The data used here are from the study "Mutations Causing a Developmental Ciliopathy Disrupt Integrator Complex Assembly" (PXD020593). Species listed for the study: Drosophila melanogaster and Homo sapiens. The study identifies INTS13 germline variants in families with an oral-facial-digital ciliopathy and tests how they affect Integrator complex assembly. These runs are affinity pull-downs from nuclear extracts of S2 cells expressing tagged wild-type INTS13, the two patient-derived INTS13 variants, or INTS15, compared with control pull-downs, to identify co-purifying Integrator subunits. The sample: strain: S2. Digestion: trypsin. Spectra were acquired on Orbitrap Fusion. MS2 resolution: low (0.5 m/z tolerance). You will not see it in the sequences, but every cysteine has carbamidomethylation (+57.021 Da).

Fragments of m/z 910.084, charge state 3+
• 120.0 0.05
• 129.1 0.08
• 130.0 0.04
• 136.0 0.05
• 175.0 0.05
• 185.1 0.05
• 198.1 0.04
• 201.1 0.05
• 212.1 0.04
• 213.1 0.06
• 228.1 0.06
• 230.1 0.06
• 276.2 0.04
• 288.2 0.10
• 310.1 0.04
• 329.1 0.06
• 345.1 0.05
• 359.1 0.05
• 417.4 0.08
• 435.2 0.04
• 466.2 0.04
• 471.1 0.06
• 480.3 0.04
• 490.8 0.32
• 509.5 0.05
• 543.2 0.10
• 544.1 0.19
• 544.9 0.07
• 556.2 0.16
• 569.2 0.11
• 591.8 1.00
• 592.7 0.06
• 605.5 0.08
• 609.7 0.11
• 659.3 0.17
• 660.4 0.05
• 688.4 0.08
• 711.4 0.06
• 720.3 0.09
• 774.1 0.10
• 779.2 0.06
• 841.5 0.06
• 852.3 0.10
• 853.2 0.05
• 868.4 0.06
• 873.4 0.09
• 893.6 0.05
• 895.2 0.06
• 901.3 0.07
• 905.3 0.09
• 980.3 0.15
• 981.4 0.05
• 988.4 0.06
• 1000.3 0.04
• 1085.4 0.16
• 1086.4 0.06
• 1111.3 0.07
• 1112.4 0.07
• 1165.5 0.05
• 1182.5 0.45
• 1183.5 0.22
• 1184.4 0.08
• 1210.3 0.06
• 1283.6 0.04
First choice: M[Oxidation]CQHSPSVQM[Oxidation]VQTPPDVDLEELR
Probability: 0.98
Other contenders: n/a
Modified residues: oxidation on M1 and oxidation on M10; Calculated mass: 2727.2302 Da; Share of listed intensity explained: 46%; Backbone bonds with an ion: 9 of 22; Neutral mass: 2727.230 Da
Fragment assignments: y10^2 at 591.8, y10 at 1182.5, y10 isotope at 1183.5, y5 at 659.3, y9 at 1085.4, b10^2 at 609.7, b13^2 at 774.1, y9^2 at 543.2, y2 at 288.2, y7 at 873.4, y9 isotope at 1086.4, y8 at 988.4, y5 isotope at 660.4, y1 at 175.0, y10-17 at 1165.5, a1 at 120.0, y11 at 1283.6